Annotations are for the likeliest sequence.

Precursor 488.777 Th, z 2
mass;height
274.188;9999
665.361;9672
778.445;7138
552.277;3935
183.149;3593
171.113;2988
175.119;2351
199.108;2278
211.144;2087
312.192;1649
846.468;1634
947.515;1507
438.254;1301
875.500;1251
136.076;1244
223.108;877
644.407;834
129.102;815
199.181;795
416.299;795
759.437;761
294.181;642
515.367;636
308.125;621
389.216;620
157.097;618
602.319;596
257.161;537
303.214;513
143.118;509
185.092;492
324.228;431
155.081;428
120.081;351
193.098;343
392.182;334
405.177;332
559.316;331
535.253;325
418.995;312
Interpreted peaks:
136.08	immonium Y
171.11	a2
175.12	y1
183.15	internal-PI-CO
199.11	b2
211.14	internal-PI
257.16	y2-NH3
274.19	y2
294.18	b3-H2O
312.19	b3
324.23	internal-PII
389.22	y3
392.18	internal-IYD
438.25	y7 2+
535.25	y4-NH3
552.28	y4
602.32	internal-PIIYD
665.36	y5
778.45	y6
875.50	y7
Call: TPIIYDVR (99%)
PTMs: none; Elemental formula: C45H73N11O13; Monoisotopic mass: 975.5389 Da; Share of listed intensity explained: 80%; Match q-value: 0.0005; Protein: Prohibitin-2 (PHB2, P50085); Protein's organism: Saccharomyces cerevisiae; Neutral mass: 975.539 Da; Specificity: one end was not made by the enzyme

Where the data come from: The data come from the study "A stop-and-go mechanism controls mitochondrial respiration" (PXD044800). Taxonomy: Saccharomyces cerevisiae. Experimental condition: material: mitochondria. Cleaved with trypsin. MS used: Orbitrap Exploris 480.